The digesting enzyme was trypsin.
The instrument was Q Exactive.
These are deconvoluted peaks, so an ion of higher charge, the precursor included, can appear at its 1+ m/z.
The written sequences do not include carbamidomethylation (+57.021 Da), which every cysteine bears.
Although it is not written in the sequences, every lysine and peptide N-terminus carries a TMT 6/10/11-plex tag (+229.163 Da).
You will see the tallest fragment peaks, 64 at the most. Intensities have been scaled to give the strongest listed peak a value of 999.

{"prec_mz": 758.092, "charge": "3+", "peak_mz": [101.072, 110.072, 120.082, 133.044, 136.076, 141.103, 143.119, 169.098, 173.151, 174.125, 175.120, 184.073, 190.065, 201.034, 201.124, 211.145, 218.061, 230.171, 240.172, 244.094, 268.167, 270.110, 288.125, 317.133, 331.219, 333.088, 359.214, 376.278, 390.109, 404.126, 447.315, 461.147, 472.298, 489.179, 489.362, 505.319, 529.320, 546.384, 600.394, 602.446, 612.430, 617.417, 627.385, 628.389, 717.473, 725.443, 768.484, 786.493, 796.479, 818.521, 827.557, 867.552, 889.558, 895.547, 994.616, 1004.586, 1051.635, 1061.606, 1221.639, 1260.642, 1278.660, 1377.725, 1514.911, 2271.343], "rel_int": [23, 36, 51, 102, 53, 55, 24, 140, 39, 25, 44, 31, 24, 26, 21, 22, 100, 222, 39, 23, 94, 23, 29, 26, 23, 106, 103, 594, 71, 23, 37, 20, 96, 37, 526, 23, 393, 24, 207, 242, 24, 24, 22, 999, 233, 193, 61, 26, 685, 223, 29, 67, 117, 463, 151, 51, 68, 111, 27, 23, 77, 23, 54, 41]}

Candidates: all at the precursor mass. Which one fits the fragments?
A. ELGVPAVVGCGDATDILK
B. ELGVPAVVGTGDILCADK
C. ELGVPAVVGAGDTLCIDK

Answer A: ELGVPAVVGCGDATDILK. Matches (b and y ions) = 20 for A, 13 for B and 13 for C.

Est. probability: 0.99
Fragment annotation: 133.044 [C(cam) immonium] | 141.103 [int. PA-CO] | 169.098 [int. PA] | 190.065 [int. GC-CO] | 218.061 [int. GC] | 230.171 [intact tag] | 244.094 [int. GDA] | 268.167 [int. VPA] | 331.219 [a1+] | 333.088 [int. CGD] | 359.214 [b1+] | 376.278 [y1+] | 390.109 [int. GCGD] | 404.126 [int. CGDA] | 472.298 [b2+] | 489.362 [y2+] | 529.320 [b3+] | 600.394 [a4+] | 602.446 [y3+] | 628.389 [b4+] | 717.473 [y4+] | 725.443 [b5+] | 768.484 [a6+] | 796.479 [b6+] | 818.521 [y5+] | 867.552 [a7+] | 889.558 [y6+] | 895.547 [b7+] | 994.616 [b8+] | 1004.586 [y7+] | 1051.635 [b9+] | 1061.606 [y8+] | 1221.639 [y9+] | 1260.642 [y10-H2O+] | 1278.660 [y10+] | 1377.725 [y11+]